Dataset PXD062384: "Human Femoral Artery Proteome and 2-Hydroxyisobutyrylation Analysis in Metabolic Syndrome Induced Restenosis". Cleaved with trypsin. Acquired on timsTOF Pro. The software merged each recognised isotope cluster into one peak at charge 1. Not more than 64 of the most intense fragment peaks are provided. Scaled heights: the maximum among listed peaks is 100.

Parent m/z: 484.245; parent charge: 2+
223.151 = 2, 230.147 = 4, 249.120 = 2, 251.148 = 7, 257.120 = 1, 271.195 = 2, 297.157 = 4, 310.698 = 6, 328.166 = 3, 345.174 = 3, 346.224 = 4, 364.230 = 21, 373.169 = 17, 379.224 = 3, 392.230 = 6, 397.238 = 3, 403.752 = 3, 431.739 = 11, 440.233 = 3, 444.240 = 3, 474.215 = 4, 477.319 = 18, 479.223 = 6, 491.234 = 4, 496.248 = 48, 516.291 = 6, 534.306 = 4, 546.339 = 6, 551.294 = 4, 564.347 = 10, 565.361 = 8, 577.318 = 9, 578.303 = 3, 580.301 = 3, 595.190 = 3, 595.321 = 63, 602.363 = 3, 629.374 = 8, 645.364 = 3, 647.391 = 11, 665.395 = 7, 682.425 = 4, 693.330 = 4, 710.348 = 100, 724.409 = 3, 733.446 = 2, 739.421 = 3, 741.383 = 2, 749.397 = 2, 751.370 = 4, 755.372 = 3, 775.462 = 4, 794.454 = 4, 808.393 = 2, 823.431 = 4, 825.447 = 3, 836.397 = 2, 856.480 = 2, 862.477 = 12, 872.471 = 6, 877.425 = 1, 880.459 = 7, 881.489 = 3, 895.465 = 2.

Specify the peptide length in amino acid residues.
Length: 9 residues.

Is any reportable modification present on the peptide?
Yes, as follows: deamidation on N4.

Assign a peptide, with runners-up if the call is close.
SGIN[Deamidated]VGTYR
How sure: 0.99

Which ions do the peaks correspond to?
a3+: 230.15
b4+: 373.17
y4-NH3+: 479.22
y4+: 496.25
y5-H2O+: 577.32
y5-NH3+: 578.30
y5+: 595.32
y6-NH3+: 693.33
y6+: 710.35
y7+: 823.43
y8+: 880.46

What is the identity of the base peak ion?
The signal at m/z 710.348 is annotated y6+: the last 6 residues (NVGTYR), charge 1+.

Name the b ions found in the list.
b4.

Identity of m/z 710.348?
m/z 710.348 is assigned as y6+, that is, the last 6 residues (NVGTYR), charge 1+.